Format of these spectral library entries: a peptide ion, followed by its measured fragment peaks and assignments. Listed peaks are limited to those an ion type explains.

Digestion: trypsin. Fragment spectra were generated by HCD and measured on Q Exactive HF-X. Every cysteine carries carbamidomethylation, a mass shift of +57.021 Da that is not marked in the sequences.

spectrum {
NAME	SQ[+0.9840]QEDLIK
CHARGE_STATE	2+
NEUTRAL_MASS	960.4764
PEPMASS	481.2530
M/Z, Abundance, Ion
101.073, 14, Q immonium
102.057, 5, E immonium
129.104, 19, y1-H2O
130.088, 21, y1-NH3
147.115, 38, y1
189.090, 100, a2
199.074, 4, b2-H2O
217.085, 47, b2
258.114, 4, int. Q[+0.9840]Q
260.200, 21, y2
345.143, 4, b3
358.166, 7, int. EDL
364.208, 11, y6-H2O²⁺
373.140, 8, int. QED
373.286, 11, y3
486.225, 13, int. QEDL
488.315, 17, y4
617.359, 27, y5
727.408, 14, y6-H2O
728.394, 32, y6-NH3
745.419, 58, y6
856.454, 6, y7-H2O
874.469, 4, y7
}
Confidence: 0.95